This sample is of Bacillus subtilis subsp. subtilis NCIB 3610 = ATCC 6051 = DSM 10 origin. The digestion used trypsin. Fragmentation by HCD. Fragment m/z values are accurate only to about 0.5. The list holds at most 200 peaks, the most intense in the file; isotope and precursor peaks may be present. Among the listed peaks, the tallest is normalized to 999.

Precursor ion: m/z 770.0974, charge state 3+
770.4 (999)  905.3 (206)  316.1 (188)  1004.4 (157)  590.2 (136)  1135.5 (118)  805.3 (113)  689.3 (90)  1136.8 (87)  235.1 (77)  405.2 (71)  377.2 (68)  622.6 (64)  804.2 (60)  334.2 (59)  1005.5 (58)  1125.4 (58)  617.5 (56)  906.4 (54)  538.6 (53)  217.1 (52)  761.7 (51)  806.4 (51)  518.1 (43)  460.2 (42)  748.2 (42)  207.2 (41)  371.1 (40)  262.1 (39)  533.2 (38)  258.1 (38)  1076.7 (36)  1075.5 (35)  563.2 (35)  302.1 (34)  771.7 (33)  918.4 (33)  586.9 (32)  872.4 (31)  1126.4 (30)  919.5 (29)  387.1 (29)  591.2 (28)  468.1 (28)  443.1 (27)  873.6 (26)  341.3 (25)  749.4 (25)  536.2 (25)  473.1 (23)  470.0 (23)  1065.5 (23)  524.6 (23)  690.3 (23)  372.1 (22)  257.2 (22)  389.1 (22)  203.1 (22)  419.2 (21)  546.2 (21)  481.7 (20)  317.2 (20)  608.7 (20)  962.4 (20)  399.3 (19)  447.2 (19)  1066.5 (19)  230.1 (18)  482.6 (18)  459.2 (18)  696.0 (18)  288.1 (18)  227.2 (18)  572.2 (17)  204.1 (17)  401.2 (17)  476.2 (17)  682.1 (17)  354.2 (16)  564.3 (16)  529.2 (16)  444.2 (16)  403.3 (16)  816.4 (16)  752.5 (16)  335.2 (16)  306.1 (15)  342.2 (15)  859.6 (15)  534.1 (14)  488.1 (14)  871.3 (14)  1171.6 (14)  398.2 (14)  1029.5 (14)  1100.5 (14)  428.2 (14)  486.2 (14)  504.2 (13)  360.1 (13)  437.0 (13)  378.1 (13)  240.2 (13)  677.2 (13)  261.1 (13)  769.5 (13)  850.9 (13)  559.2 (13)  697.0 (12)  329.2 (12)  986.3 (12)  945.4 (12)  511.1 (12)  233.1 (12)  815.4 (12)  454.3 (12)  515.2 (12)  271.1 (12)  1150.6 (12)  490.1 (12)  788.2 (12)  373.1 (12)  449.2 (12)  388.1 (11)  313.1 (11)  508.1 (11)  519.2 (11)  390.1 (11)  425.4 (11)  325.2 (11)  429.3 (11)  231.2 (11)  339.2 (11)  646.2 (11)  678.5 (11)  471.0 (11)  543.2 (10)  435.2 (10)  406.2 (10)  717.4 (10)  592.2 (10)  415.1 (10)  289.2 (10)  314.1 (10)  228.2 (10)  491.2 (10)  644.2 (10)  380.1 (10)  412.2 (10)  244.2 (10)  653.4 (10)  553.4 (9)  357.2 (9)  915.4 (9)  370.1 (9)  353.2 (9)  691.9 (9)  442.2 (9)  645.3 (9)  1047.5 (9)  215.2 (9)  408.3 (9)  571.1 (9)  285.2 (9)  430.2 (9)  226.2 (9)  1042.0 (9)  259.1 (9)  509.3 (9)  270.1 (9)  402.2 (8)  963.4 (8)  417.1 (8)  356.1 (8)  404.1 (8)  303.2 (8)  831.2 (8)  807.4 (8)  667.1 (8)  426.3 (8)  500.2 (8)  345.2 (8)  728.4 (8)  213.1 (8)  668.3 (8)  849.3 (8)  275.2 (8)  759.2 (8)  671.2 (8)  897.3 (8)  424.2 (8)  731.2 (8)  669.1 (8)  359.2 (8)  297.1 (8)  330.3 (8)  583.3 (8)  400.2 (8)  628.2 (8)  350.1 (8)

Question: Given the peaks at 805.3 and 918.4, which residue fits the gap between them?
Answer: For a gap of 113.1, the match is leucine or isoleucine (L/I), with residue mass 113.1.

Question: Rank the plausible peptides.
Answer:
1. IINIHHSFLPAFIGANPYKR | confident, 99%

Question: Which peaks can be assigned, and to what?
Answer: 805.3 y7+ | 1136.8 y10+ | 622.6 b11++ | 617.5 y11++ | 806.4 y7+ M+1 | 748.2 y6+ | 1075.5 b9+ | 563.2 y4+ | 918.4 y8+ | 586.9 b10++ | 341.3 b3+ | 749.4 y6+ M+1 | 1065.5 y9+ | 962.4 b8+ | 1066.5 y9+ M+1 | 696.0 b12++ | 227.2 b2+ | 564.3 y4+ M+1 | 815.4 b7+ | 454.3 b4+ | 963.4 b8+ M+1 | 728.4 b6+

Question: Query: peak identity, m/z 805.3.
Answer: That peak, m/z 805.3, is y7+: the last 7 residues (GANPYKR), charge 1+.

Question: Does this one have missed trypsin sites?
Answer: Missed cleavages: 1; C-terminal to K19.

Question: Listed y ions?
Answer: y4, y6, y7, y8, y9, y10 and y11.

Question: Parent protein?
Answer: Formyltetrahydrofolate deformylase (purU, O34990), residues 204 to 223.